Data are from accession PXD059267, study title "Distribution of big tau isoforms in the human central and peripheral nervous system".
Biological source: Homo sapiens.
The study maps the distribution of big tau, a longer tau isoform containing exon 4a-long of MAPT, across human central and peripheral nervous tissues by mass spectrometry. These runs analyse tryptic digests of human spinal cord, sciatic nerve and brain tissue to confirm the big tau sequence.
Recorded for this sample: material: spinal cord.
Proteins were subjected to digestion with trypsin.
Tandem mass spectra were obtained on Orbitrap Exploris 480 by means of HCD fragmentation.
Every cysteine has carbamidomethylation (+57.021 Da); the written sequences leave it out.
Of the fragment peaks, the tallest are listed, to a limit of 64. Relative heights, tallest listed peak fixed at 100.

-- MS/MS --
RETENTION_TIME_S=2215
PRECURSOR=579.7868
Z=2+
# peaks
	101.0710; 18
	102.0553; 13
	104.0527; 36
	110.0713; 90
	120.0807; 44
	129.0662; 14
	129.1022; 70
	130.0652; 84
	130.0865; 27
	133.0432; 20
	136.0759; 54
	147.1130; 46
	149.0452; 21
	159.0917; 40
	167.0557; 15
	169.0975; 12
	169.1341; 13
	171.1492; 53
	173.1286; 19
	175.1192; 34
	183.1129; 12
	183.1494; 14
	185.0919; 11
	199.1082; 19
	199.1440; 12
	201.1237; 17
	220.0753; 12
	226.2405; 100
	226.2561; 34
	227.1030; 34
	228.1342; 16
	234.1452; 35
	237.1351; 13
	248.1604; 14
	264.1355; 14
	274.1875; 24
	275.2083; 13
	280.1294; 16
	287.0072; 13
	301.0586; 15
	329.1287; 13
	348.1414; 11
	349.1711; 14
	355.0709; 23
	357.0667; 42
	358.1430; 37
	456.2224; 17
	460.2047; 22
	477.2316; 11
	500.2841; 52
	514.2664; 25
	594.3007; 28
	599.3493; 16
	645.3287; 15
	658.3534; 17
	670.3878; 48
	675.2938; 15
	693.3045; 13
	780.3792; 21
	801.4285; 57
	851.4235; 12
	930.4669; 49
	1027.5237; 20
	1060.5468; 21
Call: MPEMAVPEVR
How sure: confident, 99%
Competing matches: none found
Modified residues: none
Chemical formula: C49H83N13O15S2
Monoisotopic mass: 1157.5573 Da
Mass error: +1.5 ppm
Intensity explained: 23%
Backbone bonds with an ion: 8 of 9
Protein: Periaxin (PRX, Q9BXM0)
Location: 670-679
Fragment annotation:
102.0553  immonium E
104.0527  immonium M
175.1192  y1
274.1875  y2
358.1430  b3
500.2841  y4
514.2664  y9++
599.3493  y5
670.3878  y6
801.4285  y7
930.4669  y8
1027.5237  y9